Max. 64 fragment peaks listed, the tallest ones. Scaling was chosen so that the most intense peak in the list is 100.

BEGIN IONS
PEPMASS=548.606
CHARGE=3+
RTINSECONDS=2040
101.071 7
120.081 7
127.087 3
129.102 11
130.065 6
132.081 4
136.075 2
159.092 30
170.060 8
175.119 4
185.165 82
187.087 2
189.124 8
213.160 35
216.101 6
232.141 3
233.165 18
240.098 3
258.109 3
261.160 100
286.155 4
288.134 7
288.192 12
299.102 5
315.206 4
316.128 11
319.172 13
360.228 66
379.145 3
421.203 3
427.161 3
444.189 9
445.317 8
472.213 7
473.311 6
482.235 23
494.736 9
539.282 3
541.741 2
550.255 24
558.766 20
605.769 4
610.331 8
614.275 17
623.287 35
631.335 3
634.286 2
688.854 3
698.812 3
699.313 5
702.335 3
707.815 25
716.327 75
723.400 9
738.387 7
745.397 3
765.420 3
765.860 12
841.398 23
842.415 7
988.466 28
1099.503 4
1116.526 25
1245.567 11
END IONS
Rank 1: LVWEQFCQKYSGR (firm)
Modified residues: none
Calculated monoisotopic mass: 1642.7926 Da
Cleavages seen: 12 of 12
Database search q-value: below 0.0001
Source protein: Thioredoxin domain (Amuc_1841, B2UN47)
Position in protein: 220-232
Taxon: Akkermansia muciniphila
Precursor neutral mass: 1642.796 Da
Assigned peaks:
- a2, 185.165
- y11 2+, 716.327
- y10 2+, 623.287
- b2, 213.160
- Imm-W, 159.092
- y8, 988.466
- y9, 1116.526
- y11-NH3 2+, 707.815
- y9-NH3 2+, 550.255
- y4, 482.235
- y7, 841.398
- y9 2+, 558.766
- y3, 319.172
- y12 2+, 765.860
- internal WE, 316.128
- y10, 1245.567
- y8 2+, 494.736
- internal WEQ, 444.189
- y5, 610.331
- Imm-F, 120.081
- y6, 738.387
- internal WE-CO, 288.134
- Imm-Q, 101.071
- y9-NH3, 1099.503
- y1, 175.119
- internal VW, 286.155
- y2, 232.141
- internal EQ, 258.109
- internal QFC, 379.145
- internal EQ-H2O, 240.098
- y7 2+, 421.203
- Imm-Y, 136.075

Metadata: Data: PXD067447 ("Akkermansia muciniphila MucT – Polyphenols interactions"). Taxonomy: Akkermansia muciniphila ATCC BAA-835. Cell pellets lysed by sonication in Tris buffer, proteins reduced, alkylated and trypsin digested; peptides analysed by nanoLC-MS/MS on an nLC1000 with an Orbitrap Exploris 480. Sample conditions: strain: MucT (ATCC BAA-835); material: cells; medium: basal medium; treatment: vehicle control; time: 21 h. Peptides were generated by digestion with trypsin. Instrument: Orbitrap Exploris 480 (fragmentation by HCD).